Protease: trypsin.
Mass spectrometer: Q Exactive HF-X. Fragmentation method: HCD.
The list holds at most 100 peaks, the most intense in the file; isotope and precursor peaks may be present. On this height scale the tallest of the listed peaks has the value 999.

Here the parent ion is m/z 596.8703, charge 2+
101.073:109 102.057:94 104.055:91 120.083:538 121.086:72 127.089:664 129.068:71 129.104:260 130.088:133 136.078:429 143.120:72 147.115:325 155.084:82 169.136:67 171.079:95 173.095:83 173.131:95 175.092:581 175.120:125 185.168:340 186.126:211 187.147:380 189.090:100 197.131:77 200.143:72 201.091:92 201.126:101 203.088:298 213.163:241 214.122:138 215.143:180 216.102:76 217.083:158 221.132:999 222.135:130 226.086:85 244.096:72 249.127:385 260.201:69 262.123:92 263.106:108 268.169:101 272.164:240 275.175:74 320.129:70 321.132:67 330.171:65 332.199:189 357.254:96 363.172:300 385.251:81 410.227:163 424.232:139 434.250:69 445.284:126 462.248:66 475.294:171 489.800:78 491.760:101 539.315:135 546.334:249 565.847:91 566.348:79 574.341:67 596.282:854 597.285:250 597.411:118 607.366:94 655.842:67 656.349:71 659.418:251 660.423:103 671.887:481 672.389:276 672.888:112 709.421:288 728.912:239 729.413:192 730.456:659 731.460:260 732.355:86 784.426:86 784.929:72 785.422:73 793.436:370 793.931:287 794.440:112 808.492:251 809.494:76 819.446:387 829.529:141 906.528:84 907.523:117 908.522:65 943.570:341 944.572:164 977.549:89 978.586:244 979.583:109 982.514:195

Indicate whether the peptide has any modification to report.
None.

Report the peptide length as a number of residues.
Peptide length = 12 residues.

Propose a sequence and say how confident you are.
- TLGIVGLGHIGR [99%]

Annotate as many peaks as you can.
- 175.120: y(1)+
- 187.147: a(2)+
- 197.131: b(2)-H2O+
- 215.143: b(2)+
- 272.164: b(3)+
- 357.254: a(4)+
- 385.251: b(4)+
- 489.800: y(10)++
- 539.315: y(5)+
- 546.334: y(11)++
- 709.421: y(7)+
- 808.492: y(8)+
- 809.494: y(8)+ isotope
- 943.570: b(10)-H2O+
- 944.572: b(10)-H2O+ isotope
- 978.586: y(10)+
- 979.583: y(10)+ isotope
Probable co-eluting peptide: AMENPDRPFTAIIGGAK (3+), giving y(1)+ 147.115, b(2)+ 203.088, y(3)+ 275.175, y(4)+ 332.199, y(5)+ 445.284, y(8)+ 730.456